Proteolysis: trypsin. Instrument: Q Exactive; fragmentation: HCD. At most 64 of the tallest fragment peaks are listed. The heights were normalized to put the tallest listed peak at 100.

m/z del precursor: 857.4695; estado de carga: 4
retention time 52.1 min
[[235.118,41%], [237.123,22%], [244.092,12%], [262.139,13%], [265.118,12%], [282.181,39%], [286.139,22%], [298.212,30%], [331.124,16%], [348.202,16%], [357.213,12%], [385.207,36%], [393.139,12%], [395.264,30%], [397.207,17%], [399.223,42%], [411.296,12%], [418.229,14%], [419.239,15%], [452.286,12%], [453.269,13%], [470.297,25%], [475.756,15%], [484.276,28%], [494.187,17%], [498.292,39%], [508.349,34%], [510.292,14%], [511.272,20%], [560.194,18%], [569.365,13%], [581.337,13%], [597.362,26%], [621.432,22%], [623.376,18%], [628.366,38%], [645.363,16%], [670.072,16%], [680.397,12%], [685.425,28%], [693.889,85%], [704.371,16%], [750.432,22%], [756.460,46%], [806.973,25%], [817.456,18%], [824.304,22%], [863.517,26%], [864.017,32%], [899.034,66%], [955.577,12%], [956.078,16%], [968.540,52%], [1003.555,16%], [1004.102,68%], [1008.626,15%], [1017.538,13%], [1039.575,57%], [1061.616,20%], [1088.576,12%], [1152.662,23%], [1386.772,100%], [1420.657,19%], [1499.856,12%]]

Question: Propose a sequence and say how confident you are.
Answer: {"LGLDVVTYNDSQDPIALLLPHIAPDKPLGVDK": "near certain"}

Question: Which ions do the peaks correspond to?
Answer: [(235.12, "int PH"), (237.12, "int TY-CO"), (244.09, "int QD"), (262.14, "y2"), (265.12, "int TY"), (282.18, "int PIA"), (286.14, "int GLD"), (298.21, "int IAL"), (331.12, "int DSQ"), (348.20, "int LPH"), (385.21, "int GLDV"), (393.14, "int YND"), (395.26, "int PIAL"), (397.21, "int DPIA"), (399.22, "b4"), (411.30, "int IALL"), (418.23, "y4"), (419.24, "int PHIA"), (470.30, "a5"), (494.19, "int TYND"), (498.29, "b5"), (508.35, "int PIALL"), (569.37, "a6"), (597.36, "b6"), (621.43, "int PIALLL"), (628.37, "y6"), (645.36, "y12++"), (680.40, "b7-H2O"), (693.89, "y13++"), (750.43, "y14++"), (756.46, "y7"), (806.97, "y15++"), (863.52, "y16++"), (864.02, "y16++ M+1"), (899.03, "y17++"), (955.58, "y18++"), (956.08, "y18++ M+1"), (968.54, "y9"), (1004.10, "y19++"), (1039.58, "y10"), (1061.62, "y20++"), (1152.66, "y11"), (1386.77, "y13"), (1420.66, "b13"), (1499.86, "y14")]

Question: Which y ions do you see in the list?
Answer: y2, y4, y6, y7, y9, y10, y11, y12, y13, y14, y15, y16, y17, y18, y19 and y20.